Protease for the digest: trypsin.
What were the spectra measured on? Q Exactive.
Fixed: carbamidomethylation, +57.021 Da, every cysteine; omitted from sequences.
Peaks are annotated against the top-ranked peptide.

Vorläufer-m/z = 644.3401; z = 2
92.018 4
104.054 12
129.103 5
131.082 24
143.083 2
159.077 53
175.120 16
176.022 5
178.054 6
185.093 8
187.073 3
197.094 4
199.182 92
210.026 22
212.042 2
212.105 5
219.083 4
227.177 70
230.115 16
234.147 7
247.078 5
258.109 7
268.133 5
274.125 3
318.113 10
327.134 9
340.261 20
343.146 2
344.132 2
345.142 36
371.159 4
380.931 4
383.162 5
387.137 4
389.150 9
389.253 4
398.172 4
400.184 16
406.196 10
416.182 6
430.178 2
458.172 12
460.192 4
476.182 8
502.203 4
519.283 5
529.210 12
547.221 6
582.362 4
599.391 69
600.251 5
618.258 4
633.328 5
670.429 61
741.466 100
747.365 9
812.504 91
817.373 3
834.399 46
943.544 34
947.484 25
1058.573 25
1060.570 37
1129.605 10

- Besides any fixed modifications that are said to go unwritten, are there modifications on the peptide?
  None.

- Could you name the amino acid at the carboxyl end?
  It is arginine (R).

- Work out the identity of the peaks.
  104.054: imm(M), 131.082: a2, 143.083: int(AA), 159.077: b2, 175.120: y1, 187.073: int(AD), 212.105: b3-H2O, 219.083: int(DM-CO), 230.115: b3, 247.078: int(DM), 258.109: int(AAD), 274.125: int(MAA), 318.113: int(ADM), 327.134: b4-H2O, 345.142: b4, 389.150: int(AADM), 389.253: y3, 458.172: b5-H2O, 476.182: b5, 529.210: b6-H2O, 547.221: b6, 582.362: y5-NH3, 599.391: y5, 600.251: b7-H2O, 618.258: b7, 670.429: y6, 741.466: y7, 812.504: y8, 943.544: y9, 1058.573: y10, 1129.605: y11

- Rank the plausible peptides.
  * SAADMAAAPLTIR, secure, 99%
Further peaks fit a co-eluting peptide: IILISNNLGDSK, charge 2, m/z 643.87; its peaks: 227.177: b2, 234.147: y2, 340.261: b3, 406.196: y4, 519.283: y5, 633.328: y6, 747.365: y7, 834.399: y8, 947.484: y9, 1060.570: y10